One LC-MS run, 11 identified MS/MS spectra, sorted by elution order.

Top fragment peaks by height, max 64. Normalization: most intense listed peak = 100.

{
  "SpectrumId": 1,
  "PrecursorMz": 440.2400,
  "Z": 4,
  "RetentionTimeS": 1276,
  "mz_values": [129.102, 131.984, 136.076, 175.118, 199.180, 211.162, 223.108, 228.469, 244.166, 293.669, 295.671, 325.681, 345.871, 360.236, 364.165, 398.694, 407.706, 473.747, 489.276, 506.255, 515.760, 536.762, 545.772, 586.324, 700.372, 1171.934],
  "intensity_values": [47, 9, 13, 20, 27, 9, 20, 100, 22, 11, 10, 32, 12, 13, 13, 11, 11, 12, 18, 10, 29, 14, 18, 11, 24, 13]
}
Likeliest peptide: KLHISHDNIGGPEGKR (high, 90%)
Modified residues: none
Formula: C75H124N26O23
Cleavages seen: 6 of 15
Protein's organism: Homo sapiens
Fragment annotation: 175.118 -> y1, 293.669 -> y5^2, 360.236 -> y3, 489.276 -> y4, 506.255 -> y14^3, 586.324 -> y5, 700.372 -> y7

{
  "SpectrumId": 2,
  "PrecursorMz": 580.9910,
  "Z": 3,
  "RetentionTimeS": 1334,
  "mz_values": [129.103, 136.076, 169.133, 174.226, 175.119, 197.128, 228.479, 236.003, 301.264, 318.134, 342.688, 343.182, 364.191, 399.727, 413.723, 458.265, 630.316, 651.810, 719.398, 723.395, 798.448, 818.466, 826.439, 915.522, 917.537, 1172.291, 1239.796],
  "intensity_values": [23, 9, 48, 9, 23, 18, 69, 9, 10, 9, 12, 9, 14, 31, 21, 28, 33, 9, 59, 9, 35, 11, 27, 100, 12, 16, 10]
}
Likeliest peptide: RDETKPVPVTSEVKR (high, 90%)
Modified residues: none
Formula: C74H129N23O25
Cleavages seen: 6 of 14
Protein's organism: Homo sapiens
Fragment annotation: 169.133 -> internal PV-CO, 175.119 -> y1, 197.128 -> internal PV, 364.191 -> b6^2, 413.723 -> b7^2, 458.265 -> y8^2, 630.316 -> b5, 719.398 -> y6, 798.448 -> a7, 818.466 -> y7, 826.439 -> b7, 915.522 -> y8

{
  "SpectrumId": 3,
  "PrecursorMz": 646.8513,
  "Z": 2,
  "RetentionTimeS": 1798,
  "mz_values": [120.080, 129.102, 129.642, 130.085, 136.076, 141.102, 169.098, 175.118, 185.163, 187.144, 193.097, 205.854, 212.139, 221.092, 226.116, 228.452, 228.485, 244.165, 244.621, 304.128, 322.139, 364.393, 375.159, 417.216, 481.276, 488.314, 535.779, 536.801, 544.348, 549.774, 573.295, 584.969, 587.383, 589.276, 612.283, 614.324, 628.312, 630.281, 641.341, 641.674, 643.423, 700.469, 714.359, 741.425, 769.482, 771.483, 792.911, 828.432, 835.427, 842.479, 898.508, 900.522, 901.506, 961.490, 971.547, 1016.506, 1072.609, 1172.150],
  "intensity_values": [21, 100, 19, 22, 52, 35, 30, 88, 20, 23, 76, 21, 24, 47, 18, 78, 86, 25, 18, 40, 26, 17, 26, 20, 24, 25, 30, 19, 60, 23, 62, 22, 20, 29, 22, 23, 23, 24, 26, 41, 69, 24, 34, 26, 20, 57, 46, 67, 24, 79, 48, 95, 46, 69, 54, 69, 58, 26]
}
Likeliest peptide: GYTAEQVAAVKR (very high, 99%)
Modified residues: none
Formula: C56H93N17O18
Cleavages seen: 7 of 11
Protein's organism: Homo sapiens
Fragment annotation: 136.076 -> Y immonium, 175.118 -> y1, 193.097 -> a2, 221.092 -> b2, 304.128 -> b3-H2O, 322.139 -> b3, 375.159 -> b4-H2O, 536.801 -> y10^2, 544.348 -> y5, 643.423 -> y6, 771.483 -> y7, 900.522 -> y8, 971.547 -> y9, 1072.609 -> y10

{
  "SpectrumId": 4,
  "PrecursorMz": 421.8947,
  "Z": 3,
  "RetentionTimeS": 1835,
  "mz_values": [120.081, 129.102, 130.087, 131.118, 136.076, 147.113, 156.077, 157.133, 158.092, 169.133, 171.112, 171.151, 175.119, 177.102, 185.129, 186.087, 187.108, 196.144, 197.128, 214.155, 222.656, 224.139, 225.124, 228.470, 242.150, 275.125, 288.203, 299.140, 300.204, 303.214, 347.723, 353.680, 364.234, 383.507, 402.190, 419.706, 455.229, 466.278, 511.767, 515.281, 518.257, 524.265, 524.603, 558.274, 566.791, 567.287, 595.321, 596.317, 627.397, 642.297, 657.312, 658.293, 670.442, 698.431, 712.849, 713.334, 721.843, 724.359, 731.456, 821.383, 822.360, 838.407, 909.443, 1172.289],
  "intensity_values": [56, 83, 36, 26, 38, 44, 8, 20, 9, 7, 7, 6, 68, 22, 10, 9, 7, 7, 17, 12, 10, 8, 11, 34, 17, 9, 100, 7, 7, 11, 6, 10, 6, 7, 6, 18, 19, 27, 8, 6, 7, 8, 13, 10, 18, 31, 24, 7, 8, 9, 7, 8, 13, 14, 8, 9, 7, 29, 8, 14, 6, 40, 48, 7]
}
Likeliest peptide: IQLANEEYKR (very high, 99%)
Modified residues: none
Formula: C55H90N16O18
Cleavages seen: 8 of 9
Protein's organism: Homo sapiens
Fragment annotation: 136.076 -> Y immonium, 158.092 -> y1-NH3, 175.119 -> y1, 214.155 -> a2, 224.139 -> b2-H2O, 225.124 -> b2-NH3, 242.150 -> b2, 303.214 -> y2, 353.680 -> y5-H2O^2, 419.706 -> y6^2, 455.229 -> y7^2, 466.278 -> y3, 511.767 -> y8^2, 566.791 -> y9-H2O^2, 567.287 -> y9-NH3^2, 595.321 -> y4, 724.359 -> y5, 821.383 -> y6-NH3, 838.407 -> y6, 909.443 -> y7

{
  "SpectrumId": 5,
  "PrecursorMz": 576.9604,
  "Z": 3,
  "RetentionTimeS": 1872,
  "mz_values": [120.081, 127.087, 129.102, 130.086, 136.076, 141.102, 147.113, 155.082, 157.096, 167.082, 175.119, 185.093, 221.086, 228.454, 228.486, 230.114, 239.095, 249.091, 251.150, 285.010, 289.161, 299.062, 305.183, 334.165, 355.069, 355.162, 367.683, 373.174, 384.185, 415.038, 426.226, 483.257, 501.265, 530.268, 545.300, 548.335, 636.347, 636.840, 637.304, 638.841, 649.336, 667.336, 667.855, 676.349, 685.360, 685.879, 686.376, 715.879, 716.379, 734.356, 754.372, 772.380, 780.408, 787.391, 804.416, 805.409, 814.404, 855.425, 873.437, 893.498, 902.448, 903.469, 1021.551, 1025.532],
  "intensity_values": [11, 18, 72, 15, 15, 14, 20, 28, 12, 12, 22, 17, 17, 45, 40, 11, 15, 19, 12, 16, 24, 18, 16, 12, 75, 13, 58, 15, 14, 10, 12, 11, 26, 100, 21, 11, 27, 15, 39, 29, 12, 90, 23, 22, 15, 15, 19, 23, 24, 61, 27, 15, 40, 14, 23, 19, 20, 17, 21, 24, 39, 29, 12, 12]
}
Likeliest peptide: QEASSKPVPAPGGGGFSR (high, 90%)
Modified residues: none
Formula: C74H117N23O25
Cleavages seen: 5 of 17
Protein's organism: Homo sapiens
Fragment annotation: 120.081 -> F immonium, 175.119 -> y1, 230.114 -> a2, 367.683 -> y8^2, 501.265 -> y11^2, 637.304 -> y7, 734.356 -> y8, 787.391 -> y9-H2O, 902.448 -> y10
Further peaks fit a co-eluting peptide: KPSSTPSSTPGPSAQIIHPSNGR/4 at m/z 576.55, with 530.268 -> y5, 772.380 -> b8, 780.408 -> y7, 873.437 -> b9, 893.498 -> y8, 1021.551 -> y9

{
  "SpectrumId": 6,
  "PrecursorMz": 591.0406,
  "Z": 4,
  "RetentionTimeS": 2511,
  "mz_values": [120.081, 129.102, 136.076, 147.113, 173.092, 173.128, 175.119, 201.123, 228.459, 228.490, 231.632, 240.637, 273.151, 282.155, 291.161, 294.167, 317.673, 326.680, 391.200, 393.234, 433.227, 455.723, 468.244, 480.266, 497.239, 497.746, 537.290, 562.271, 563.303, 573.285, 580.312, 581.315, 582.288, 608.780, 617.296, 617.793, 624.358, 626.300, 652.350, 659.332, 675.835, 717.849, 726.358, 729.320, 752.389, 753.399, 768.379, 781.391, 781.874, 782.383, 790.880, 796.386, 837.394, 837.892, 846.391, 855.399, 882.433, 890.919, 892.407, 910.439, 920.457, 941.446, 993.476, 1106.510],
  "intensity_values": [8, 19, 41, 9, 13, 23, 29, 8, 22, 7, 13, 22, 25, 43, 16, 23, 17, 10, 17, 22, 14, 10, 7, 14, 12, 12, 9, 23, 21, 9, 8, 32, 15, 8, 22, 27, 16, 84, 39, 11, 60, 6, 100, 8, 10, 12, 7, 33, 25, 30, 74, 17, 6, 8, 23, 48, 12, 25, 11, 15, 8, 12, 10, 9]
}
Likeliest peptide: RHVSTAEETVQEEEREIYR (very high, 99%)
Modified residues: none
Formula: C98H157N31O37
Cleavages seen: 14 of 18
Protein's organism: Homo sapiens
Fragment annotation: 136.076 -> Y immonium, 173.092 -> internal TA, 173.128 -> internal TV-CO, 175.119 -> y1, 201.123 -> internal TV, 231.632 -> b4-H2O^2, 240.637 -> b4^2, 282.155 -> b5-H2O^2, 291.161 -> b5^2, 294.167 -> b2, 317.673 -> b6-H2O^2, 326.680 -> b6^2, 391.200 -> b7^2, 393.234 -> b3, 433.227 -> y6^2, 455.723 -> b8^2, 480.266 -> b4, 497.239 -> b9-H2O^2, 497.746 -> y7^2, 562.271 -> y8^2, 563.303 -> b5-H2O, 580.312 -> y4, 581.315 -> b5, 617.296 -> y9-H2O^2, 617.793 -> y9-NH3^2, 624.358 -> a6, 626.300 -> y9^2, 652.350 -> b6, 675.835 -> y10^2, 717.849 -> y11-NH3^2, 726.358 -> y11^2, 753.399 -> a7, 781.391 -> b7, 781.874 -> y12-H2O^2, 782.383 -> y12-H2O^2 iso1, 790.880 -> y12^2, 846.391 -> y13-H2O^2, 855.399 -> y13^2, 890.919 -> y14^2, 910.439 -> b8, 941.446 -> y15^2, 993.476 -> b9-H2O, 1106.510 -> y8-NH3

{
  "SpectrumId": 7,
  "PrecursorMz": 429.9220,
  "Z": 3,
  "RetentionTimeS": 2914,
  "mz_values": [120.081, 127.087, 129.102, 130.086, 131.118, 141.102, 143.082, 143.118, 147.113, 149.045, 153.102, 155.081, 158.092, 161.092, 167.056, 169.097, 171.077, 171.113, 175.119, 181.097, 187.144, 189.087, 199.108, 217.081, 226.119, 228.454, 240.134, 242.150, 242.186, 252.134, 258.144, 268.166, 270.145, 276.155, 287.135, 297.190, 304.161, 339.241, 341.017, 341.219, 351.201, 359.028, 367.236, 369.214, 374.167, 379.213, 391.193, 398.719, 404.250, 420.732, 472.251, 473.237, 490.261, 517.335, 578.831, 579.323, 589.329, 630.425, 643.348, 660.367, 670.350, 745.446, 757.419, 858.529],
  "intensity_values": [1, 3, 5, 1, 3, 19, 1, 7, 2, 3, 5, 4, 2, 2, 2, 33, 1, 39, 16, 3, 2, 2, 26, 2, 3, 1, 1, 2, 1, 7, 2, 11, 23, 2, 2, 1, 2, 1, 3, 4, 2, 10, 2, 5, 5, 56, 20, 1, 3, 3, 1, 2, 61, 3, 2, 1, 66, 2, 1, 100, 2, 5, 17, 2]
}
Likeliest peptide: IQSTLDILKEK (high, 90%)
Modified residues: none
Formula: C57H102N14O19
Cleavages seen: 8 of 10
Protein's organism: Homo sapiens
Fragment annotation: 129.102 -> y1-H2O, 130.086 -> y1-NH3, 147.113 -> y1, 242.150 -> b2, 258.144 -> y2-H2O, 276.155 -> y2, 404.250 -> y3, 517.335 -> y4, 578.831 -> y10-H2O^2, 579.323 -> y10-NH3^2, 630.425 -> y5, 745.446 -> y6, 858.529 -> y7

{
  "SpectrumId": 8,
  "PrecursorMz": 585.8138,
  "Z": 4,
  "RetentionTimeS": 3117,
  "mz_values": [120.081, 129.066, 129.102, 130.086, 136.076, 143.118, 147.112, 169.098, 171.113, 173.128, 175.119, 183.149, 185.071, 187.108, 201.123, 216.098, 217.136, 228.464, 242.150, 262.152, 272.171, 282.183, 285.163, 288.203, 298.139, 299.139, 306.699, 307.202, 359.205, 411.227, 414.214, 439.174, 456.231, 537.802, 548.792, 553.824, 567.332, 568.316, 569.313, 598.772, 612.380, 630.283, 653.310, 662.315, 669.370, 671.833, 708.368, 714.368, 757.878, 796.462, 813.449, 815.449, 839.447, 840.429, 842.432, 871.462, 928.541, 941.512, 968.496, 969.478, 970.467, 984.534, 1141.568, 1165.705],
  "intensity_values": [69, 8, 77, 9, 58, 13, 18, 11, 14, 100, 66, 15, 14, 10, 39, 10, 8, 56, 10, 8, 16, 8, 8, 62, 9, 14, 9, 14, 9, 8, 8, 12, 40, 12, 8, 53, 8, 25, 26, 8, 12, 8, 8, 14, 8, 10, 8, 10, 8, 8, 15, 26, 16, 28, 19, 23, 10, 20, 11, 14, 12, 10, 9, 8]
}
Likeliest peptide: SLESIKGIAVMDKEGNVLGHSR (high, 90%)
Modified residues: none
Formula: C99H170N30O33S
Cleavages seen: 9 of 21
Protein's organism: Homo sapiens
Fragment annotation: 173.128 -> a2, 175.119 -> y1, 201.123 -> b2, 242.150 -> internal GIA, 262.152 -> y2, 285.163 -> y5^2, 411.227 -> y8-H2O^2, 456.231 -> y4, 548.792 -> y10^2, 569.313 -> y5, 671.833 -> y12^2, 839.447 -> y8, 968.496 -> y9

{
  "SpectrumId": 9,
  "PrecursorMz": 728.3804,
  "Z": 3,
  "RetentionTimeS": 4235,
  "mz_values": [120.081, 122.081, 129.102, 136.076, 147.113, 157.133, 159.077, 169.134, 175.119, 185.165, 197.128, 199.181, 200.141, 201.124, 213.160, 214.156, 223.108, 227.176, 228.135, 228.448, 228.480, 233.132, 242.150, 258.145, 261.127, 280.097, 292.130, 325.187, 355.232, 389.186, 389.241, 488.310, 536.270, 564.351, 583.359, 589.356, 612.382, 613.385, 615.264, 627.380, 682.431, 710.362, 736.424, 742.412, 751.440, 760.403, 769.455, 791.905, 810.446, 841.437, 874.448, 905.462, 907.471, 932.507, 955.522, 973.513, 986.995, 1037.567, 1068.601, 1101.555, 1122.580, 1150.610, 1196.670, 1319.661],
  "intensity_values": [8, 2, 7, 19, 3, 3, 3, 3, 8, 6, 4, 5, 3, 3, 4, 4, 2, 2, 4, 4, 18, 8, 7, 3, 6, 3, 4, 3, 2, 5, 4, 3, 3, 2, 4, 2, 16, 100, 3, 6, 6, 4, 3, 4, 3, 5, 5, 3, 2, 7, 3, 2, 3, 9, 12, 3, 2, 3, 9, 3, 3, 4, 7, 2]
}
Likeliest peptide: ARELLVSYEEEQFTVLEK (very high, 99%)
Modified residues: none
Formula: C98H155N23O33
Cleavages seen: 11 of 17
Protein's organism: Homo sapiens
Fragment annotation: 120.081 -> F immonium, 129.102 -> y1-H2O, 136.076 -> Y immonium, 147.113 -> y1, 258.145 -> y2-H2O, 389.241 -> y3, 488.310 -> y4, 583.359 -> b5, 589.356 -> y5, 682.431 -> b6, 736.424 -> y6, 751.440 -> b7-H2O, 769.455 -> b7, 905.462 -> y15-NH3^2, 932.507 -> b8, 1122.580 -> y9, 1319.661 -> b11

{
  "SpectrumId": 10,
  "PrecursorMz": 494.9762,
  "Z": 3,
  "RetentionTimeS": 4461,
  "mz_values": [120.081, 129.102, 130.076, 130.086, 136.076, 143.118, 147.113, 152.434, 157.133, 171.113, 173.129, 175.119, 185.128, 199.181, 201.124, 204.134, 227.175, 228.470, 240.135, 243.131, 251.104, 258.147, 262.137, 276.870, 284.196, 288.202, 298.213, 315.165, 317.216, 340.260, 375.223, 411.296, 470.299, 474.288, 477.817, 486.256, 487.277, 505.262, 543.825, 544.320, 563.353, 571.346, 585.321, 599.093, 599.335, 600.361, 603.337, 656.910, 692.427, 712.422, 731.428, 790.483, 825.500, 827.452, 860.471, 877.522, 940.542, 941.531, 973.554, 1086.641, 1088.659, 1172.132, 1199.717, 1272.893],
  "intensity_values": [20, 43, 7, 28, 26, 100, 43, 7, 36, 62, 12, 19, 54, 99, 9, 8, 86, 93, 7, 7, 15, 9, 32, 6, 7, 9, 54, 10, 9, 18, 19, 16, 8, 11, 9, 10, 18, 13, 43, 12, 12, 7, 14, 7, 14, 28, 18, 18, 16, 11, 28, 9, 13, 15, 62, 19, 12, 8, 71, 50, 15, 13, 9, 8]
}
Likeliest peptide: VALLLLEKEVLDK (very high, 99%)
Modified residues: none
Formula: C69H123N15O20
Cleavages seen: 12 of 12
Protein's organism: Homo sapiens
Fragment annotation: 129.102 -> y1-H2O, 130.086 -> y1-NH3, 143.118 -> a2, 147.113 -> y1, 157.133 -> internal AL-CO, 171.113 -> b2, 185.128 -> internal AL, 199.181 -> internal LL-CO, 227.175 -> internal LL, 240.135 -> internal EK-H2O, 258.147 -> internal EK, 262.137 -> y2, 284.196 -> b3, 298.213 -> internal ALL, 340.260 -> internal LLL, 375.223 -> y3, 411.296 -> internal ALLL, 470.299 -> internal KEVL, 474.288 -> y4, 486.256 -> internal EKEV, 487.277 -> y8^2, 543.825 -> y9^2, 585.321 -> y5-H2O, 600.361 -> y10^2, 603.337 -> y5, 656.910 -> y11^2, 692.427 -> y12^2, 731.428 -> y6, 860.471 -> y7, 973.554 -> y8, 1086.641 -> y9, 1199.717 -> y10

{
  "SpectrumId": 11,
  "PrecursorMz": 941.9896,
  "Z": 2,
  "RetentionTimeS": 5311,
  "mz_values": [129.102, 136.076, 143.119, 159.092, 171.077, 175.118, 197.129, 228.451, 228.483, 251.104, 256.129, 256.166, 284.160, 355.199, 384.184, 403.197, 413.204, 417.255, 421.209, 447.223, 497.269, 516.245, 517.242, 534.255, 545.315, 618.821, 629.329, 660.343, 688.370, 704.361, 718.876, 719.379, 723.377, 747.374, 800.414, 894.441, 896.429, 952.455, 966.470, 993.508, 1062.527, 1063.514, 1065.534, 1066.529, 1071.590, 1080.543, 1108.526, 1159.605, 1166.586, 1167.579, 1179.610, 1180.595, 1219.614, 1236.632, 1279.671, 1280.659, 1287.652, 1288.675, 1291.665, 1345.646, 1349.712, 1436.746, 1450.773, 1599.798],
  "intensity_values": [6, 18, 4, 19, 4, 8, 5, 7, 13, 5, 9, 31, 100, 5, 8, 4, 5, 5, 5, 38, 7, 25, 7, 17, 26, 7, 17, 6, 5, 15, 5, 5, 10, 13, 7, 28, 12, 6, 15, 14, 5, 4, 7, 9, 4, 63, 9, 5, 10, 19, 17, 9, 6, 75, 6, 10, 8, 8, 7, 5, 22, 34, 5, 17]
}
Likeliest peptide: [+42.0106]-AGLYSLGVSVFSDQGGRK (very high, 99%)
Modified residues: acetylation on the N-terminus
Formula: C83H131N23O27
Cleavages seen: 13 of 17
Protein's organism: Homo sapiens
Fragment annotation: 129.102 -> y1-H2O, 136.076 -> Y immonium, 171.077 -> b2, 251.104 -> internal YS, 256.166 -> a3, 284.160 -> b3, 417.255 -> y4, 421.209 -> internal GLYS, 447.223 -> b4, 516.245 -> b5-H2O, 534.255 -> b5, 545.315 -> y5, 618.821 -> y12^2, 629.329 -> b6-H2O, 660.343 -> y6, 704.361 -> b7, 718.876 -> y14^2, 719.379 -> y14^2 iso1, 747.374 -> y7, 800.414 -> y15^2, 894.441 -> y8, 993.508 -> y9, 1062.527 -> y10-H2O, 1063.514 -> y10-NH3, 1080.543 -> y10, 1179.610 -> y11, 1219.614 -> y12-NH3, 1236.632 -> y12, 1349.712 -> y13, 1436.746 -> y14, 1599.798 -> y15

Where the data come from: Source organism: Homo sapiens. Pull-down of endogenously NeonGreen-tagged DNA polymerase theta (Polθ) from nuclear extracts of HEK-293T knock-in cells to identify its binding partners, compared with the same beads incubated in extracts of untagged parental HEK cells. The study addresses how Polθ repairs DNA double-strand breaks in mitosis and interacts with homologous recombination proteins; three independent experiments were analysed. Sample details: strain: HEK-293T; material: nuclear extract; extract: mNeonGreen-Trap immunoprecipitation. The proteins had been digested by trypsin. These are HCD spectra acquired on Orbitrap Exploris 480.